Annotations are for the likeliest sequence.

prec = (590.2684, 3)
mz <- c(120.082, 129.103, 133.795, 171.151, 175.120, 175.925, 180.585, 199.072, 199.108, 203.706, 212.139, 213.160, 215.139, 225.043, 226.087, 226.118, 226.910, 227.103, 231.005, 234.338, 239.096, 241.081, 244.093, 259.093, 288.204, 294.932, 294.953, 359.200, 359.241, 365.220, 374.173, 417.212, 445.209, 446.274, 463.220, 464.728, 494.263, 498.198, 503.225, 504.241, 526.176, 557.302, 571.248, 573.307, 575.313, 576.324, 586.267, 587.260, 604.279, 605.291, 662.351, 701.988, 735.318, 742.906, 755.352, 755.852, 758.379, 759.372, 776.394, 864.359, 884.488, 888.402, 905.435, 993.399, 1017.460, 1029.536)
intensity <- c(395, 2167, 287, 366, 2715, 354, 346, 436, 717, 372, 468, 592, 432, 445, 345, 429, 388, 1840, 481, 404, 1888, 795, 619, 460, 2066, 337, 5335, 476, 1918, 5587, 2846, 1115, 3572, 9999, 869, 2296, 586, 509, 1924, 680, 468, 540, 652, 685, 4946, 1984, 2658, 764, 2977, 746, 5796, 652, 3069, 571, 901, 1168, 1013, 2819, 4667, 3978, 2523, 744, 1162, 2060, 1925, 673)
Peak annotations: 175.120: y1, 241.081: int. EE-H2O, 244.093: int. QD, 259.093: int. EE, 288.204: y2, 359.241: y3, 446.274: y4, 503.225: b4, 557.302: y5-H2O, 575.313: y5, 586.267: b5-H2O, 587.260: b5-NH3, 604.279: b5, 662.351: y6, 735.318: b6, 758.379: y7-H2O, 759.372: y7-NH3, 776.394: y7, 864.359: b7, 888.402: y8-NH3, 905.435: y8, 993.399: b8, 1017.460: y9-NH3
Proposed peptide: KMQDTMEENSESALR
Estimated probability: 0.99
Runners-up: none close
Chemical formula: C69H117N21O29S2 | Intensity explained: 55% | Bonds covered: 11 of 14 | Species: Homo sapiens | Precursor neutral mass: 1767.783 Da

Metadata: In terms of species, the sample is from Homo sapiens. Precursors were fragmented using HCD.